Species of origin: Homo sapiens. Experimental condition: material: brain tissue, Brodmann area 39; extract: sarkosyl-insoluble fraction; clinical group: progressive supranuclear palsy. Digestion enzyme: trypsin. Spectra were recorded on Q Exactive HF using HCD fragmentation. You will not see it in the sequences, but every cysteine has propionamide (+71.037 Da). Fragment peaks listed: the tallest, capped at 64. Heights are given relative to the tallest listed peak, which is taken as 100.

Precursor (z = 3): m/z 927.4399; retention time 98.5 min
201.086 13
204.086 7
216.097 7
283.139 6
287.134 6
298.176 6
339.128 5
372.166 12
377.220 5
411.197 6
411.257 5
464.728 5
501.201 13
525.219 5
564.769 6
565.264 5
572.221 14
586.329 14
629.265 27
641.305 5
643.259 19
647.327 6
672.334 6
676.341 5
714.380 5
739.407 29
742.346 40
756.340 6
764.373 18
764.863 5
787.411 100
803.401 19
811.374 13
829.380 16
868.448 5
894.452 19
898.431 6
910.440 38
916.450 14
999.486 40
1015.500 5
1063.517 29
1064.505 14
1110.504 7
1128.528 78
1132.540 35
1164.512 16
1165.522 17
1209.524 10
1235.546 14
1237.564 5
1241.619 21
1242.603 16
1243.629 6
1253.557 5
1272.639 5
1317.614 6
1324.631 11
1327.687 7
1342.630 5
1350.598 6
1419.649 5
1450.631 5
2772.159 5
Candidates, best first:
1. AYHEQLSVAEITNACFEPANQM[Oxidation]VK (prob. 98%)
Modifications: oxidation on M22
Calculated monoisotopic mass: 2779.2946 Da
Error: +1.2 ppm
Bond coverage: 12 of 23
Observed mass: 2779.298 Da
Peak identities:
803.401  y7+
1253.557  y10+
372.166  b3+
501.201  b4+
629.265  b5+
742.346  b6+
829.380  b7+
464.728  b8++
999.486  b9+
1128.528  b10+
564.769  b10++
1241.619  b11+
764.373  b14++
1317.614  b23++
739.407  y7-CH4SO+
868.448  y8-CH4SO+
1235.546  y10-H2O+
811.374  b7-H2O+
910.440  b8-H2O+
1110.504  b10-H2O+
1324.631  b12-H2O+
1064.505  b19-H2O++
201.086  int. AE
216.097  int. TN
283.139  int. PAN
287.134  int. TNA
411.197  int. PANQ